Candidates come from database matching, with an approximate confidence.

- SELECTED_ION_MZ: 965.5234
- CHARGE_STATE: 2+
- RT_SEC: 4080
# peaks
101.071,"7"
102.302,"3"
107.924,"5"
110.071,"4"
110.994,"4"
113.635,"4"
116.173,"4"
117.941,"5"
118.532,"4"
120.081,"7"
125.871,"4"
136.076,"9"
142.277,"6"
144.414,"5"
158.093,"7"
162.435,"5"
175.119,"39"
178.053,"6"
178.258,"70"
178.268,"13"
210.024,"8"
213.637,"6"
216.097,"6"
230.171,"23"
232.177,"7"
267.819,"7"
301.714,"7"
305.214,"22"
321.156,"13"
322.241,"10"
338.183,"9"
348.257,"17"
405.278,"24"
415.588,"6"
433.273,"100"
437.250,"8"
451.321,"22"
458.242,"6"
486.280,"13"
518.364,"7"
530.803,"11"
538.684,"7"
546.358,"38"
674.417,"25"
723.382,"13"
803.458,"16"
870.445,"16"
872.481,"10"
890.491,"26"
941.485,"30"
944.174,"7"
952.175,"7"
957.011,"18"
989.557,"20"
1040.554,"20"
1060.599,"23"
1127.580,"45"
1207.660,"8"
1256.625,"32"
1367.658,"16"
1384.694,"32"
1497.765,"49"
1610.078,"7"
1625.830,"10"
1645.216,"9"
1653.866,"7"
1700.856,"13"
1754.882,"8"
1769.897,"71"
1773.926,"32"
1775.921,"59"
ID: (tmtpro)-QIQESVAFASQVYR [0.99]
PTMs: a TMTpro tag on the N-terminus | Calculated mass: 1929.0281 Da | Matched intensity: 57% | Bonds covered: 11 of 13 | From protein: Ankyrin-2 (Ank2, Q8C8R3) | Residues: 1273-1286 | Organism: Mus musculus | Measured neutral mass: 1929.032 Da
Labelled peaks: y1 = 175.12; y2 = 338.18; y3 = 437.25; y6 = 723.38; y7 = 870.45; y8 = 941.49; y9 = 1040.55; y10 = 1127.58; y11 = 1256.63; y12 = 1384.69; y13 = 1497.77; b1 = 433.27; b2 = 546.36; b3 = 674.42; b4 = 803.46; b5 = 890.49; b6 = 989.56; b7 = 1060.60; b8 = 1207.66; y1-NH3 = 158.09; y2-NH3 = 321.16; y12-NH3 = 1367.66; b5-H2O = 872.48; a1 = 405.28; a2 = 518.36; prec-NH3++ = 957.01; SQ internal = 216.10; Q immonium = 101.07; F immonium = 120.08; Y immonium = 136.08; whole tag = 305.21

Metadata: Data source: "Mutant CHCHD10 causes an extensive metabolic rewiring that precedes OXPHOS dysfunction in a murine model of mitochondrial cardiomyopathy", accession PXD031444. This one is from Mus musculus. Recorded for this sample: material: heart. The digestion used trypsin. MS2 spectra: HCD, acquired on Orbitrap Fusion Lumos.